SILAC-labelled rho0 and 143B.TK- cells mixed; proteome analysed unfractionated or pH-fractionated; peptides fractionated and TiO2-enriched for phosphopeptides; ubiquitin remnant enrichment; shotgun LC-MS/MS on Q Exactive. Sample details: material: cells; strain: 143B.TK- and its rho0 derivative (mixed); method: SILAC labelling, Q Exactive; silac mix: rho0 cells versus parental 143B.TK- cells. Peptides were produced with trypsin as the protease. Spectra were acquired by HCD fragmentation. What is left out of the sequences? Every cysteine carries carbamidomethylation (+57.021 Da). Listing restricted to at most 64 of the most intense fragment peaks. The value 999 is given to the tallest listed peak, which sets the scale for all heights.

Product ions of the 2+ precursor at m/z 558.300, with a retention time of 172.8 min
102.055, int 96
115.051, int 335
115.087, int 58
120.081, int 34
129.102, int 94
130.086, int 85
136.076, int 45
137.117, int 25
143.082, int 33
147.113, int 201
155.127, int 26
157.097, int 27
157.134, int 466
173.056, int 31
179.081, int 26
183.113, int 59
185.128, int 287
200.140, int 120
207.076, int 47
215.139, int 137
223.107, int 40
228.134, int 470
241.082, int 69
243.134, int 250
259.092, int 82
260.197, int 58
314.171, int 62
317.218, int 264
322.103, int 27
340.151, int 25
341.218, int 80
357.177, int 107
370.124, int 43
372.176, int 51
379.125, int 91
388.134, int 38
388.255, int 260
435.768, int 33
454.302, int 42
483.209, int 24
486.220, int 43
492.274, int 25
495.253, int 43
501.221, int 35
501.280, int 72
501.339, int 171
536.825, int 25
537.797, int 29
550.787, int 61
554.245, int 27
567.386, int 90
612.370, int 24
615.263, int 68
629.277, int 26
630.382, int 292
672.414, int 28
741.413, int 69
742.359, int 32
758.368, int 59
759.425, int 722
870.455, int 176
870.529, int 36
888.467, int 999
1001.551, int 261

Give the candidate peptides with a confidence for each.
(+43.01)-ALEEELAGLK, 99%

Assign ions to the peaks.
147.113 y1; 260.197 y2; 317.218 y3; 388.255 y4; 501.339 y5; 630.382 y6; 759.425 y7; 888.467 y8; 1001.551 y9; 501.280 y9++; 115.051 b1; 228.134 b2; 357.177 b3; 486.220 b4; 615.263 b5; 129.102 y1-H2O; 130.086 y1-NH3; 612.370 y6-H2O; 741.413 y7-H2O; 870.455 y8-H2O; 492.274 y9-H2O++; 200.140 a2; 157.134 int(LA-CO); 185.128 int(LA); 215.139 int(LE-CO); 241.082 int(EE-H2O); 243.134 int(LE); 259.092 int(EE); 314.171 int(ELA); 370.124 int(EEE-H2O); 372.176 int(LEE); 388.134 int(EEE); 501.221 int(LEEE); 102.055 imm(E)

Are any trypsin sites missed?
Missed sites: 0.